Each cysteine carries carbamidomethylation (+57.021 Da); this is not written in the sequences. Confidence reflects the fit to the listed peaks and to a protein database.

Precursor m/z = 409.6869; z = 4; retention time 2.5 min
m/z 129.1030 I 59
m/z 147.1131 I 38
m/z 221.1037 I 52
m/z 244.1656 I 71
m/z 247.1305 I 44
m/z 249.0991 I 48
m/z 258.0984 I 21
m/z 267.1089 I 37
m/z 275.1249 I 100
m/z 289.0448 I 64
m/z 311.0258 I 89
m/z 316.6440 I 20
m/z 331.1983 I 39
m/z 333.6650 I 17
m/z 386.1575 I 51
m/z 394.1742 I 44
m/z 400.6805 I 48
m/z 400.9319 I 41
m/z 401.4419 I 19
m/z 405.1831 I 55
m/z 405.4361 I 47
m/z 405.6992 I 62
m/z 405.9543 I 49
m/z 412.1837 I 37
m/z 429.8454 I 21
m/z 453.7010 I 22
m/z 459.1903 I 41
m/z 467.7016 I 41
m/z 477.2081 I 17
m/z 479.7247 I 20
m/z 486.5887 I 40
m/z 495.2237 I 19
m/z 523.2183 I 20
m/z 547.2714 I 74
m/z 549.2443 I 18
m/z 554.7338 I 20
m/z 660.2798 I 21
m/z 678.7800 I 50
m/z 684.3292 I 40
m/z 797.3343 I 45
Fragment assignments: 147.1131 is y1, 244.1656 is y2, 331.1983 is y3, 547.2714 is y5, 684.3292 is y6, 479.7247 is y8^2, 267.1089 is b2, 129.1030 is y1-18, 333.6650 is y6-18^2, 249.0991 is b2-18, 386.1575 is b3-18, 523.2183 is b4-18, 660.2798 is b5-18, 797.3343 is b6-18, 467.7016 is b7-18^2, 405.1831 is precursor-18^4, 405.4361 is precursor-17^4, 412.1837 is internal HHH, 549.2443 is internal HHHH
Suggested sequence: EHHHHHHHSESPK (confidence 0.99)
PTMs: none; Molecular formula: C69H94N28O20; Theoretical neutral mass: 1634.7199 Da; Taxon: Homo sapiens; Observed mass: 1634.718 Da; Order not shown by the fragments: E1-H2, S9-E10

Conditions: Sampled organism(s): Homo sapiens. Sample details: strain: U2OS; treatment: untreated; time: 0 h; extract: His10-SUMO-2 conjugate purification (denaturing). The protease here was trypsin. Precursor fragmentation: HCD.